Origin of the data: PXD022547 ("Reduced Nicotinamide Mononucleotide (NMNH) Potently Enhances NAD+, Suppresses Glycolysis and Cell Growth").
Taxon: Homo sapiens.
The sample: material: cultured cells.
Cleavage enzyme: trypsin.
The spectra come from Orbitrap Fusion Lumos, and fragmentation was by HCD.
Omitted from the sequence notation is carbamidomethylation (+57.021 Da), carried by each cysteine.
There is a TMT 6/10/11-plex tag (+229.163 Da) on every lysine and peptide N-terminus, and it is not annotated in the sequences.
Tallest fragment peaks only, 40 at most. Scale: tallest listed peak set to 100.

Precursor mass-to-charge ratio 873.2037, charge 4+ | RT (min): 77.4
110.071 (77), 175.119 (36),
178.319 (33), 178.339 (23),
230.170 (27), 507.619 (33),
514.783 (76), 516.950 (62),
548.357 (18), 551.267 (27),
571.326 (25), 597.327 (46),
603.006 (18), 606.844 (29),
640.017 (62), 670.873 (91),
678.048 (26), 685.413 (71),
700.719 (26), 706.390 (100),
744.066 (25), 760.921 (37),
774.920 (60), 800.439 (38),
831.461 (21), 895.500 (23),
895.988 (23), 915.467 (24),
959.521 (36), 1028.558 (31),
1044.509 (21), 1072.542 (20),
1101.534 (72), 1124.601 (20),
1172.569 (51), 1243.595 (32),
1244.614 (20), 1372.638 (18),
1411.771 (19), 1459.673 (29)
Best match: RVEELGDLAQAHIQQLSEAAGEDDHFLIR
Confidence: firm
Other contenders: none
Modifications: only the fixed ones
Calculated mass: 3488.7851 Da
Precursor mass error: +0.2 ppm
Backbone bonds with an ion: 20 of 28
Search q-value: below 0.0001
Protein match: RAB7A-interacting MON1-CCZ1 complex subunit 1 (RIMOC1, A6NDU8)
Protein positions: 11-39
Species: Homo sapiens
Observed mass: 3488.786 Da
Fragment ions:
175.119 y1
548.357 y4
685.413 y5
800.439 y6
915.467 y7
1044.509 y8
1101.534 y9
551.267 y9^2
1172.569 y10
1243.595 y11
1372.638 y12
1459.673 y13
1028.558 b7
514.783 b7^2
571.326 b8^2
606.844 b9^2
670.873 b10^2
1411.771 b11
706.390 b11^2
774.920 b12^2
516.950 b12^3
831.461 b13^2
895.500 b14^2
597.327 b14^3
959.521 b15^2
640.017 b15^3
110.071 immonium H
230.170 tag ion